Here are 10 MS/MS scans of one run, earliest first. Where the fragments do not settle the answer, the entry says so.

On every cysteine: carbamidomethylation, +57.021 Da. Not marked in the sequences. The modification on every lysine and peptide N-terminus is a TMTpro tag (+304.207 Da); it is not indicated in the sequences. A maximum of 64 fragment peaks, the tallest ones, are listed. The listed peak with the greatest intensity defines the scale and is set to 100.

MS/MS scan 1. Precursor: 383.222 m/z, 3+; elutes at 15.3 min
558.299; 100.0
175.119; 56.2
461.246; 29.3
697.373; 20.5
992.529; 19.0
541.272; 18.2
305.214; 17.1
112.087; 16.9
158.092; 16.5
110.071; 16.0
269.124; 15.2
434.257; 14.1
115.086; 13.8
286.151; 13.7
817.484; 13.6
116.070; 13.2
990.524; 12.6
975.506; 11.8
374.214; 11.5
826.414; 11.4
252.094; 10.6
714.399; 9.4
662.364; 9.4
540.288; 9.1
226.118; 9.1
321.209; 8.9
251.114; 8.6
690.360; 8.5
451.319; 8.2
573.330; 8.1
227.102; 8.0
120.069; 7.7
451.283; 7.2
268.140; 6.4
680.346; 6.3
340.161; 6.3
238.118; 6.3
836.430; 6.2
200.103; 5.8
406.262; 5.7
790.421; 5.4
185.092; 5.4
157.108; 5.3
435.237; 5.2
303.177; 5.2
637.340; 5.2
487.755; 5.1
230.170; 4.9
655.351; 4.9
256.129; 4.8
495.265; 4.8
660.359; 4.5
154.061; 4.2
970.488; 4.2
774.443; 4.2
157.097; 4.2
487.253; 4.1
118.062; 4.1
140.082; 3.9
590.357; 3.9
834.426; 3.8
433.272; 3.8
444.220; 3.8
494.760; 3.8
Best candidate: ERPSAQR (0.98)
Molecular formula: C41[13C]7H83N15[15N]2O15; Cleavages seen: 6 of 6; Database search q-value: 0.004
Ions assigned:
m/z 558.30: y5
m/z 175.12: y1
m/z 461.25: y4
m/z 697.37: y6-NH3
m/z 541.27: y5-NH3
m/z 305.21: tag ion
m/z 112.09: imm(R-NH3)
m/z 158.09: y1-NH3
m/z 434.26: b1
m/z 286.15: y2-NH3
m/z 374.21: y3
m/z 714.40: y6
m/z 540.29: y5-H2O
m/z 573.33: b2-NH3
m/z 238.12: PSA-H2O internal
m/z 200.10: AQ internal
m/z 406.26: a1
m/z 185.09: PS internal
m/z 157.11: y1-H2O
m/z 303.18: y2
m/z 256.13: PSA internal
m/z 774.44: b4
m/z 157.10: PS-CO internal
m/z 590.36: b2
m/z 444.22: y4-NH3

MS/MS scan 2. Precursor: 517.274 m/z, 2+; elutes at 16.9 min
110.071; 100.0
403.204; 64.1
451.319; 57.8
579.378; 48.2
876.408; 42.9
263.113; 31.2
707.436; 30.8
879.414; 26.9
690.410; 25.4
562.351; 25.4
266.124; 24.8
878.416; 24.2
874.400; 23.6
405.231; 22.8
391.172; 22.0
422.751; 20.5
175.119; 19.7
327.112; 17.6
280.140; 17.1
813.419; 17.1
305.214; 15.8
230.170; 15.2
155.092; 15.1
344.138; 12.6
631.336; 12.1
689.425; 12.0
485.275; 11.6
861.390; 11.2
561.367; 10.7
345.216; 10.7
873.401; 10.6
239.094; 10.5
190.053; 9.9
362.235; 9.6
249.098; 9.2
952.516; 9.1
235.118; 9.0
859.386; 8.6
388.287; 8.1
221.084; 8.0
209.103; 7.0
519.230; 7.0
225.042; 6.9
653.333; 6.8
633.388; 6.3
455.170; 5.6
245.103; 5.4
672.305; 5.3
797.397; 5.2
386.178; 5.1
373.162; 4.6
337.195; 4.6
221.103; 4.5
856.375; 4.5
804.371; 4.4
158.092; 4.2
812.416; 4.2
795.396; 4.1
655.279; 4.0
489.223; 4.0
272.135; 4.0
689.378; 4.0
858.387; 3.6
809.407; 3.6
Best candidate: no peptide assigned

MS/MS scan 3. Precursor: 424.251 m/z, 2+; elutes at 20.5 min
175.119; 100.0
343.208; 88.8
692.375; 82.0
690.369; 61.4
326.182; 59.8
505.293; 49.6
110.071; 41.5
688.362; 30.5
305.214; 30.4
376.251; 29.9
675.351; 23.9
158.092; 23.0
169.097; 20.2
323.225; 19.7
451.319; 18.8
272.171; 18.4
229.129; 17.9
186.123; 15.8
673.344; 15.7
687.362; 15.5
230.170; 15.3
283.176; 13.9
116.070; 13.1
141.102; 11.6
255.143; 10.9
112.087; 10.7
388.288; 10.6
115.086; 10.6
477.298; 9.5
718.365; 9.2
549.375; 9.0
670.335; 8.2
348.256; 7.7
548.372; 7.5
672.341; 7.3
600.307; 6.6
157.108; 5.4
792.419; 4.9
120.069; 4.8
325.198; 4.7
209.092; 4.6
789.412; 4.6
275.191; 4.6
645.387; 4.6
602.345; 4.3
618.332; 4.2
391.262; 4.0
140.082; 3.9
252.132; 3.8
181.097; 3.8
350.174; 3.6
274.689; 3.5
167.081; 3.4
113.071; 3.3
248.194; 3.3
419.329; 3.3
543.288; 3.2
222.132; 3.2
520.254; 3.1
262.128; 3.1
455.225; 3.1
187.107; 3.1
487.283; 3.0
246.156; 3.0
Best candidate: unassigned

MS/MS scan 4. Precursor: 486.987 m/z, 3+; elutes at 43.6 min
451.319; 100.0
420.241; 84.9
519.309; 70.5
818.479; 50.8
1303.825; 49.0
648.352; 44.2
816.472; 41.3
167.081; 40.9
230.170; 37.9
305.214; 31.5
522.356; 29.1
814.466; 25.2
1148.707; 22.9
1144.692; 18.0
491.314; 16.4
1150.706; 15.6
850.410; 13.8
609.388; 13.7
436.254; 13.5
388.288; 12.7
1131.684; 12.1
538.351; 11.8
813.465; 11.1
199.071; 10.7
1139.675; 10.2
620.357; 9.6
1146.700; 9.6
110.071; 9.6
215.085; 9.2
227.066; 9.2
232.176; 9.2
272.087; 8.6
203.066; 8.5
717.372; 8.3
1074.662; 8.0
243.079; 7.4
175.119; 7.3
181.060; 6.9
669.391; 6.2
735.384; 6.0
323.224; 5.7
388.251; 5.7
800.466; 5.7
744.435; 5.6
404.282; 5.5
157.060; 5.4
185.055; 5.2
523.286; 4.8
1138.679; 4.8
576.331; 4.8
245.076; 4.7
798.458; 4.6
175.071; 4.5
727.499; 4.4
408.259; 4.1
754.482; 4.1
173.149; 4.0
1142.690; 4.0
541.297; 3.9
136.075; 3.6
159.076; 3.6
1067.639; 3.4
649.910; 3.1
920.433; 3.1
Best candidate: unidentified

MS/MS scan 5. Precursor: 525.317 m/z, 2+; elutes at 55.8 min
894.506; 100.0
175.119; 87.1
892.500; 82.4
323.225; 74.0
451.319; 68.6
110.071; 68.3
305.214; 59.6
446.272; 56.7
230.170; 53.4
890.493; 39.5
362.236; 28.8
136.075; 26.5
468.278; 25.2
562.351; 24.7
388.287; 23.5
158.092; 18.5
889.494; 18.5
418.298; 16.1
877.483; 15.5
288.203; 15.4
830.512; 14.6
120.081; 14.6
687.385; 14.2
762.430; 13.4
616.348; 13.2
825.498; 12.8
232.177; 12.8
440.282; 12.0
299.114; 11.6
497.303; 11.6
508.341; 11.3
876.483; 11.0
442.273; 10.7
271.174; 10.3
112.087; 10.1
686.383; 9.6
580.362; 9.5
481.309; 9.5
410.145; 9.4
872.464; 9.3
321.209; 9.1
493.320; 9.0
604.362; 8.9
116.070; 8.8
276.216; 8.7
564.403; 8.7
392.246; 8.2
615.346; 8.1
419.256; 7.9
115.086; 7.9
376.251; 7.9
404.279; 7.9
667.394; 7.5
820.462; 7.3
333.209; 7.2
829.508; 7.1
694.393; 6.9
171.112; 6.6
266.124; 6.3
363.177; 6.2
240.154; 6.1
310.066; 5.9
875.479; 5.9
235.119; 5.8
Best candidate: none found

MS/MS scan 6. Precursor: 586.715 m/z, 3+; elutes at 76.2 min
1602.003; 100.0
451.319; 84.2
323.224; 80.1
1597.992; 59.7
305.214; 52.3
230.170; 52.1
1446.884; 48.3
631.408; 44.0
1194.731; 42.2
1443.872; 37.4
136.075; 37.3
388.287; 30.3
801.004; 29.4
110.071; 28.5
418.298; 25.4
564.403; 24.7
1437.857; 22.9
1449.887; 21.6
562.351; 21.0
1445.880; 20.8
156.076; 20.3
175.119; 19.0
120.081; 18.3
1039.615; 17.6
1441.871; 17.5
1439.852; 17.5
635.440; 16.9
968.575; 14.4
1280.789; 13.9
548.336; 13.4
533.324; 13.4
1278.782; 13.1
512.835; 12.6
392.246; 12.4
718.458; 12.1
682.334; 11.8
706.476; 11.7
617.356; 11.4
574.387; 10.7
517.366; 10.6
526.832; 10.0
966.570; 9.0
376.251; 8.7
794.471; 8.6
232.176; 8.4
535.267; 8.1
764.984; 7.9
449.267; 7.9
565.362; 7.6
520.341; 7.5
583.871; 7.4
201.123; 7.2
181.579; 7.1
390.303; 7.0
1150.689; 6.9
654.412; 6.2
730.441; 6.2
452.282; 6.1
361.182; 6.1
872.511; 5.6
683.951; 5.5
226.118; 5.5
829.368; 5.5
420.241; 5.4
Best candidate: SGLEKAIK (0.85)
Molecular formula: C61[13C]21H143N13[15N]6O21; Cleavages seen: 6 of 7; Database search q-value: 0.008
Ions assigned:
m/z 451.32: y1
m/z 305.21: tag ion
m/z 1194.73: b6
m/z 564.40: y2
m/z 562.35: b3
m/z 635.44: y3
m/z 392.25: b1
m/z 449.27: b2
m/z 654.41: b7 2+
m/z 683.95: y7 2+

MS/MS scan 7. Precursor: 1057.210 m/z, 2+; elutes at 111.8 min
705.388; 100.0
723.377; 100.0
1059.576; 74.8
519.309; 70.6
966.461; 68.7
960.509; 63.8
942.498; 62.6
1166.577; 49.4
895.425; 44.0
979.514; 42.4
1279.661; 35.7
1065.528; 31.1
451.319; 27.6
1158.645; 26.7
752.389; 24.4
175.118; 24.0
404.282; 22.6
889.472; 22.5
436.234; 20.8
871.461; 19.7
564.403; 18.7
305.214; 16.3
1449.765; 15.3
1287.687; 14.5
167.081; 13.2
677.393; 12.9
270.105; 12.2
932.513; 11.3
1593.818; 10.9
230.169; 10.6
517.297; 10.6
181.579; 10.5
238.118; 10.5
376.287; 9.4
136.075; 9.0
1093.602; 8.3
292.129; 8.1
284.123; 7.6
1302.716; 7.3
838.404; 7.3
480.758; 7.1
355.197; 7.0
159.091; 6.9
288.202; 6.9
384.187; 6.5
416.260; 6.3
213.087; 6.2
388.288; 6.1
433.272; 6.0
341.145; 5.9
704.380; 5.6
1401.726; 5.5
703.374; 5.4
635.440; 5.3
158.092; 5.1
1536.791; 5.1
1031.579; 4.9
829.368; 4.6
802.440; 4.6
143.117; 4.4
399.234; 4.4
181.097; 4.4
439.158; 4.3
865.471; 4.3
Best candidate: unknown

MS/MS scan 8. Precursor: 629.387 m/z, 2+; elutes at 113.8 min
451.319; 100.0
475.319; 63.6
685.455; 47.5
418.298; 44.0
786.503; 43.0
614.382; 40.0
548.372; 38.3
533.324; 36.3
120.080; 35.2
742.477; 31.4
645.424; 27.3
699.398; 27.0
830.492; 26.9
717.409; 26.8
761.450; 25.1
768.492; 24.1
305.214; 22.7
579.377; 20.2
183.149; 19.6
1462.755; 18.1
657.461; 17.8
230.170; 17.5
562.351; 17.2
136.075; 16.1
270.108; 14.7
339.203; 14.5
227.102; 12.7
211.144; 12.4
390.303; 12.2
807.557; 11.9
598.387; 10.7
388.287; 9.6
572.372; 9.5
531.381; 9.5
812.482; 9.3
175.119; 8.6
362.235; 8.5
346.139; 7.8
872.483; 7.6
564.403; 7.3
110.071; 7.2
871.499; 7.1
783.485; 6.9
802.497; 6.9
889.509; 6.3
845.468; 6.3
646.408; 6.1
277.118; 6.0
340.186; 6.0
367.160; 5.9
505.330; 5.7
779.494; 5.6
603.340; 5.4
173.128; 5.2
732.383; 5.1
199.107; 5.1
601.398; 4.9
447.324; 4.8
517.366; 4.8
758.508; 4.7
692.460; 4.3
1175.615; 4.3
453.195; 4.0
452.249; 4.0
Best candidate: not identified
Seems to contain ions of: IGPITPLQFYK (3+, m/z 629.05): y1 451.32, b2 475.32, b3 572.37, y2 614.38, b4 685.46, y3 761.45, b5 786.50, y4 889.51

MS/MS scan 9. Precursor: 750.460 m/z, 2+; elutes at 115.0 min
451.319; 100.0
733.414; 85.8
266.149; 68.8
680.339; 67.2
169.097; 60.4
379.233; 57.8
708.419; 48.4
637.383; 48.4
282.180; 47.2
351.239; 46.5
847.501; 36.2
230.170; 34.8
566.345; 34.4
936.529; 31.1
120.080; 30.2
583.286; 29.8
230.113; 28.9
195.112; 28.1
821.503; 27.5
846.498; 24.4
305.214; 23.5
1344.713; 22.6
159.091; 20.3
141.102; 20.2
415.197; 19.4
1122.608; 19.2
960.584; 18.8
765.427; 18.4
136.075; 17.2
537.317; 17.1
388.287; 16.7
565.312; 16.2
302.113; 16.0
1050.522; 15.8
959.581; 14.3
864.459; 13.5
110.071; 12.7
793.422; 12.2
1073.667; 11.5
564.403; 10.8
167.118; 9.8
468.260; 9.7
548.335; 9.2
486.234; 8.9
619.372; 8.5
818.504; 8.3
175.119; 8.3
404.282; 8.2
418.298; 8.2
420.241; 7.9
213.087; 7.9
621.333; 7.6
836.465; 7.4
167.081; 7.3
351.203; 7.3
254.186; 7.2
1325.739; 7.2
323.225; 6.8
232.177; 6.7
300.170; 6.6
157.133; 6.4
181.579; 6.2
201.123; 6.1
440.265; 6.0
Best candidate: no confident match

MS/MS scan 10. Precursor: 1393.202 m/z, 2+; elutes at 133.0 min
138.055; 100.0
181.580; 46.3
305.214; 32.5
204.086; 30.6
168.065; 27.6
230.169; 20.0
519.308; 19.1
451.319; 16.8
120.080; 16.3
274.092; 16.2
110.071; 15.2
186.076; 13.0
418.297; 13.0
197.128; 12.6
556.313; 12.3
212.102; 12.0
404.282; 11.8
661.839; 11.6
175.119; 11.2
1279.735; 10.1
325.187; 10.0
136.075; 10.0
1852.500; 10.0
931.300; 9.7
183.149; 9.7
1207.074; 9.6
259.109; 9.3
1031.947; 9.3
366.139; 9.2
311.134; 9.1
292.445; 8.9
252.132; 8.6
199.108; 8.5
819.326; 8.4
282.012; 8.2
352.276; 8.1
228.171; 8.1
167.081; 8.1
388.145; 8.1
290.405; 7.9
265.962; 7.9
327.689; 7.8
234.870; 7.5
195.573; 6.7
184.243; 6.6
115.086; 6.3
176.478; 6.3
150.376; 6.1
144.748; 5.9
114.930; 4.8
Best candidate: no confident match

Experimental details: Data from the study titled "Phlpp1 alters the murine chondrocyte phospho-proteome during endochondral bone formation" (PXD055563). Sample origin: Mus musculus. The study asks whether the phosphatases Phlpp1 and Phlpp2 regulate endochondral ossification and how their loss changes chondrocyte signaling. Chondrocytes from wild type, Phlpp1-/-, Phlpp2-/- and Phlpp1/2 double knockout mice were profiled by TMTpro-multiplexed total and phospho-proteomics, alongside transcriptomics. Sample details: material: chondrocytes; extract: total protein (unenriched); fraction: 02. The protease here was trypsin. Mass spectrometer: Orbitrap Fusion Lumos.